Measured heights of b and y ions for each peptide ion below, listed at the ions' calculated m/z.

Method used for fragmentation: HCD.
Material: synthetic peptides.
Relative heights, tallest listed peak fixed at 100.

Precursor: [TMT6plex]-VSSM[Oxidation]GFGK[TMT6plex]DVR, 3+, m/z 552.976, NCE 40
175.119 22 y1
274.187 100 y2
329.239 11 b1
416.271 5 b2
503.303 6 b3
504.295 5 y7^2+
692.371 3 b9^2+
707.360 2 b5
803.494 1 y5

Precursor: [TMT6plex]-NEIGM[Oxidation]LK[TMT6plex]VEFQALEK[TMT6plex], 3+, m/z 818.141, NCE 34
376.276 3 y1
473.256 2 b2
505.318 1 y2
630.873 1 b7^2+
689.440 1 y4
744.928 1 b9^2+
818.463 100 b10^2+
964.567 1 y6

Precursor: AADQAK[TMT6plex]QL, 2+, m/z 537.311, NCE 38
132.102 10 y1
143.081 59 b2
258.108 42 b3
260.160 16 y2
386.167 25 b4
617.418 100 y3
688.456 96 y4
814.462 19 b6
816.514 17 y5
931.541 16 y6

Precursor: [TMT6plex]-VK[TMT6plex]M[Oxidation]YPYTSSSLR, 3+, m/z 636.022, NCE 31
175.119 70 y1
288.203 6 y2
329.239 14 b1
343.752 22 b2^2+
375.235 4 y3
417.270 24 b3^2+
455.735 7 y8^2+
462.267 6 y4
498.801 62 b4^2+
537.267 2 y9^2+
547.328 2 b5^2+
549.299 15 y5
628.859 14 b6^2+
650.347 26 y6
679.383 11 b7^2+
686.497 3 b2
766.415 8 b9^2+
789.413 12 y11^2+
809.931 17 b10^2+
813.410 18 y7
833.532 2 b3
866.473 10 b11^2+
910.463 100 y8
996.595 3 b4
1073.526 14 y9
1220.562 2 y10
1531.823 2 b9

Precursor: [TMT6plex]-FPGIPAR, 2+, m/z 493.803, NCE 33
175.119 63 y1
246.156 1 y2
305.687 3 y6^2+
343.209 13 y3
377.239 83 b1
456.293 2 y4
474.291 1 b2
513.314 5 y5
531.313 21 b3
610.367 100 y6
644.397 52 b4
741.450 2 b5
812.487 13 b6

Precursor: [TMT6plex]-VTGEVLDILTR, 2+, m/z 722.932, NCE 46
175.119 97 y1
276.167 16 y2
329.239 44 b1
389.251 13 y3
430.286 16 b2
487.308 16 b3
502.335 100 y4
616.350 86 b4
617.362 32 y5
715.419 51 b5
730.446 4 y6
828.503 11 b6
829.514 11 y7
943.530 67 b7
1015.578 5 y9
1056.614 3 b8
1116.626 8 y10

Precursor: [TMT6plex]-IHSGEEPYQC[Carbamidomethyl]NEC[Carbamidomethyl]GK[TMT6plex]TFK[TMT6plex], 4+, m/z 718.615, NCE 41
240.660 34 b2^2+
262.176 1 y2^2+
284.176 28 b3^2+
312.687 47 b4^2+
343.254 78 b1
376.276 44 y1
377.208 100 b5^2+
441.730 74 b6^2+
480.313 90 b2
490.256 72 b7^2+
491.328 8 y4^2+
519.839 35 y5^2+
523.344 29 y2
567.345 34 b3
571.788 6 b8^2+
599.855 52 y6^2+
624.392 51 y3
635.817 2 b9^2+
664.376 29 y7^2+
721.397 48 y8^2+
753.409 60 b5
801.413 56 y9^2+
865.442 26 y10^2+
882.452 65 b6
946.974 11 y11^2+
979.505 4 b7
981.650 2 y4
995.500 6 y12^2+
1038.671 4 y5
1142.568 4 b8
1198.702 3 y6
1270.627 3 b9